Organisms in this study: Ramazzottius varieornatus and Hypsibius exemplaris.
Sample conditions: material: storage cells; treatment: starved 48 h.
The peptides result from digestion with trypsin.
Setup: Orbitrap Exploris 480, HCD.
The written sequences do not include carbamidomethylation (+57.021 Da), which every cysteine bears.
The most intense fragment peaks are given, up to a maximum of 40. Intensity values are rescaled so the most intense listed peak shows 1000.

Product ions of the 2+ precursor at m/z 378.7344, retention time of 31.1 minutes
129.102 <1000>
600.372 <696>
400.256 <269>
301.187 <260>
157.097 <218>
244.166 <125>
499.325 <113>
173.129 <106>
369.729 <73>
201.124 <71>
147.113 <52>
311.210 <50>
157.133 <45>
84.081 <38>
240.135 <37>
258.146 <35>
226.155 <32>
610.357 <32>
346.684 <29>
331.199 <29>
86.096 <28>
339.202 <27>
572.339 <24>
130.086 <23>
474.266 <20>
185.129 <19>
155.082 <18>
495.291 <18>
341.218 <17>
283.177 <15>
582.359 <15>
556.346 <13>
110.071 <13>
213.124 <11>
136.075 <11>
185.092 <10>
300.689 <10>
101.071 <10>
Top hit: GVTVVGPK
P(correct): 0.99
Other candidates: nothing close
Mods: none | Error: +0.1 ppm | Intensity explained: 91% | Backbone bonds with an ion: 6 of 7 | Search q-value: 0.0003 | Protein: Hyaluronan/mRNA-binding protein domain-containing protein (RvY_11063-1, A0A1D1VHB1) | Protein positions: 445-452 | Species: Ramazzottius varieornatus | Observed mass: 755.454 Da | Residues the ladder does not order: G1-V2
What each peak is:
147.113 → y1
244.166 → y2
301.187 → y3
400.256 → y4
499.325 → y5
600.372 → y6
300.689 → y6²⁺
157.097 → b2
258.146 → b3
610.357 → b7
130.086 → y1-NH3
226.155 → y2-H2O
283.177 → y3-H2O
582.359 → y6-H2O
341.218 → y7-H2O²⁺
240.135 → b3-H2O
339.202 → b4-H2O
495.291 → b6-H2O
129.102 → a2
369.729 → p-H2O²⁺
155.082 → GP internal
173.129 → VT-CO internal
201.124 → VT internal
84.081 → Imm-K-NH3